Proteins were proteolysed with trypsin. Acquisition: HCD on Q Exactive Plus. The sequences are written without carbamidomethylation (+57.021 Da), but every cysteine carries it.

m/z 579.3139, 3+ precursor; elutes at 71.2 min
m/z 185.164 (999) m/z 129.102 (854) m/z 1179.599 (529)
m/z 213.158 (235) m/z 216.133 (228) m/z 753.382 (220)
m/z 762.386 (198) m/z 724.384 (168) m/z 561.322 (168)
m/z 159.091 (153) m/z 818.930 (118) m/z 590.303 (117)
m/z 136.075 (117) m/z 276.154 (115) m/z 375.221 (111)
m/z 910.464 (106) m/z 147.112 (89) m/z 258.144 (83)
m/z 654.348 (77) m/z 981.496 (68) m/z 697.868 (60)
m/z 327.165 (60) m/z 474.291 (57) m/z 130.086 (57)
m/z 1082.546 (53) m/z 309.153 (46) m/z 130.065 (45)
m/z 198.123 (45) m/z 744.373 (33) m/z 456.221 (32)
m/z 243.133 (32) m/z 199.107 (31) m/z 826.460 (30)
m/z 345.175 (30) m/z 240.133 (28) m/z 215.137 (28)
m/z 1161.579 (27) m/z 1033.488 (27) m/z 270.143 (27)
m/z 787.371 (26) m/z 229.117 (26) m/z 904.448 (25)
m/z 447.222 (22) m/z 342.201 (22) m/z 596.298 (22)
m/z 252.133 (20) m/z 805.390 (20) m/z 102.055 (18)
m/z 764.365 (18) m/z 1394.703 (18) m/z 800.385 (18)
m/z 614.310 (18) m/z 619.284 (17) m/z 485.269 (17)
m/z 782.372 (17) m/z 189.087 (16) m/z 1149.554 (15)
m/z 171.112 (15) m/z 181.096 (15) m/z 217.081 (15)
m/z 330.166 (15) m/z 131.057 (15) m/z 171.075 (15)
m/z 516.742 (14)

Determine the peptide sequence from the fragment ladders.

The precursor's neutral mass is 1734.920 Da, given m/z 579.3139 and charge 3+.

y ions, from the C-terminus, starting at water plus a proton (19.018):
y1 147.112: +128.094 = K
y2 276.154: +129.042 = E
y3 375.221: +99.067 = V
y4 474.291: +99.070 = V
y5 561.322: +87.031 = S
y6 724.384: +163.062 = Y
y7 910.464: +186.080 = W
y8 981.496: +71.032 = A
y9 1082.546: +101.050 = T
y10 1179.599: +97.053 = P
Going from the last y ion to the whole peptide (MH+): 556.33 = residues not identified by this step

b ladder, read from the N-terminal end, beginning with a proton (1.007):
b2 213.158: +212.151 = possibly L/I + V
b3 342.201: +129.043 = E
b ion 826.460: +484.259 = residues not identified by this step

Across the two ladders, b 342.201 to the complement of y 1179.599: 215.13 = possibly K + S

Putting the steps together: <212.151>E<215.13>PTAWYSVVEK. This is not a full sequence.

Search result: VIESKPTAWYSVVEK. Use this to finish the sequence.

The gap of 212.151 is VI, calculated 212.152.
The gap of 215.13 is SK, calculated 215.127.
Its calculated mass is 1734.919 Da, and the precursor gives 1734.920.

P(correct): 0.99
Fragment annotation: 147.11 is y(1), 276.15 is y(2), 375.22 is y(3), 474.29 is y(4), 561.32 is y(5), 724.38 is y(6), 910.46 is y(7), 981.50 is y(8), 1082.55 is y(9), 1179.60 is y(10), 590.30 is y(10) 2+, 654.35 is y(11) 2+, 697.87 is y(12) 2+, 762.39 is y(13) 2+, 818.93 is y(14) 2+, 213.16 is b(2), 342.20 is b(3), 826.46 is b(8), 129.10 is y(1)-H2O, 130.09 is y(1)-NH3, 258.14 is y(2)-H2O, 447.22 is y(7)-NH3 2+, 1161.58 is y(10)-H2O, 753.38 is y(13)-H2O 2+, 185.16 is a(2), 171.11 is int PT-CO, 181.10 is int PT-H2O, 189.09 is int ES-CO, 198.12 is int SK-H2O, 199.11 is int PT, 215.14 is int IE-CO, 216.13 is int SK, 217.08 is int ES, 229.12 is int VE, 243.13 is int IE, 252.13 is int PTA-H2O, 270.14 is int PTA, 327.17 is int ESK-H2O, 330.17 is int IES, 345.18 is int ESK, 456.22 is int PTAW, 619.28 is int PTAWY, 102.06 is imm E, 136.08 is imm Y, 159.09 is imm W